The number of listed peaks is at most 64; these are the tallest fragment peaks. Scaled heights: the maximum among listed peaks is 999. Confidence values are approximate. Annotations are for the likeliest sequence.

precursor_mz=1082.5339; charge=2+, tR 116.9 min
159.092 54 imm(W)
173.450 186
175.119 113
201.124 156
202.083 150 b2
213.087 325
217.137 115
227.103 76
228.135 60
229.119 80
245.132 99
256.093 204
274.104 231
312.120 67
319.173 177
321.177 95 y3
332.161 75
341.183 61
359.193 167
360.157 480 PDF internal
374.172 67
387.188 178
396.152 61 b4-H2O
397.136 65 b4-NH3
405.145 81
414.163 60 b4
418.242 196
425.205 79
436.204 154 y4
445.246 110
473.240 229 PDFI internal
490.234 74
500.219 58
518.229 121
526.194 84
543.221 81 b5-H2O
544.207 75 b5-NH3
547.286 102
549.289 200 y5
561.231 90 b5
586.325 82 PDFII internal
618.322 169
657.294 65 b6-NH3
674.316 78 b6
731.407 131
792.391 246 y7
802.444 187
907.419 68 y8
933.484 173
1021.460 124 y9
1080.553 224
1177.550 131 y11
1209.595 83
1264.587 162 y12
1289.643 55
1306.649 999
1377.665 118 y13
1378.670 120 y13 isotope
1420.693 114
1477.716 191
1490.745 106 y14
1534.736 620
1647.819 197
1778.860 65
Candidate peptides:
1) SNPDFIILSGVNDGWLDSSK, 99%
Modified residues: none
Calculated mass: 2163.0484 Da
Intensity explained: 32%
Backbone bonds with an ion: 13 of 19
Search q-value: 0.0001
Order not fixed by the main ion series: S1-N2, P3-D4, G10-V11, G14-W15, S18-K20
Another precursor seems to contribute: GTDIMLGGNPEFMALAEVGSR, charge 2, m/z 1083.03; its peaks: y1 at 175.12, b3 at 274.10, y3 at 319.17, b4 at 387.19, y4 at 418.24, b5 at 518.23, y5 at 547.29, y6 at 618.32, y7 at 731.41, y8 at 802.44, y9 at 933.48, y10 at 1080.55, y11 at 1209.60, y12 at 1306.65, y13 at 1420.69, y14 at 1477.72, y15 at 1534.74, y16 at 1647.82, y17 at 1778.86

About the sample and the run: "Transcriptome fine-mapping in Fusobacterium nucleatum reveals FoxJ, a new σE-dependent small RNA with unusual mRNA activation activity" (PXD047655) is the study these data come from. The sample under study is from Fusobacterium nucleatum subsp. nucleatum ATCC 23726. Recorded for this sample: strain: ATCC 23726; material: cells; genome: NZ_CP028109.1. Digested with trypsin. The spectra come from Orbitrap Fusion, and fragmentation was by HCD.